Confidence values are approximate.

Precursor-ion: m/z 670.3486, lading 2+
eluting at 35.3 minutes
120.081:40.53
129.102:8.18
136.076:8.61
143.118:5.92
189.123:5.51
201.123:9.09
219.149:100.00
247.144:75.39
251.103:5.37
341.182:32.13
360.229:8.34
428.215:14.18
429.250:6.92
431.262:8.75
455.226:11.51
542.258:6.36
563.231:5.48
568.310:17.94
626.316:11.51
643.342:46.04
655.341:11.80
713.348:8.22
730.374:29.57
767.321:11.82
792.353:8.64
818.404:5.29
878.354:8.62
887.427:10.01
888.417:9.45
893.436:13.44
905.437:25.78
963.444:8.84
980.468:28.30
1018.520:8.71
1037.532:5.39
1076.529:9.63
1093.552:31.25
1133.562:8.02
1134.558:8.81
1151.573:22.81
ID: FVLSYSPDKNLG
Certainty: 0.99
Alternative assignments: nothing close
Chemical formula: C62H94N14O19
Precursor error: +0.5 ppm
Species: Flavobacterium johnsoniae
Observed mass: 1338.683 Da
Interpreted peaks: 219.149 a2; 247.144 b2; 643.342 y6; 120.081 immonium F; 341.182 internal-PDK; 1093.552 y10; 730.374 y7; 980.468 y9; 1151.573 b10; 568.310 internal-PDKNL; 428.215 internal-SPDK; 893.436 y8; 626.316 y6-NH3; 455.226 internal-PDKN; 1076.529 y10-NH3; 201.123 internal-LS; 963.444 y9-NH3; 1134.558 b10-H2O+i; 431.262 y4; 136.076 immonium Y; 360.229 b3; 713.348 y7-NH3; 1133.562 b10-H2O; 429.250 b4-H2O; 189.123 y2; 1037.532 b9; 251.103 internal-SY

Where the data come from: Organism of origin: Flavobacterium johnsoniae UW101. Conditions of this sample: strain: UW101; extract: SDS-PAGE gel bands, trypsin digest. Peptides were produced with trypsin as the protease. Spectra from Orbitrap Fusion Lumos.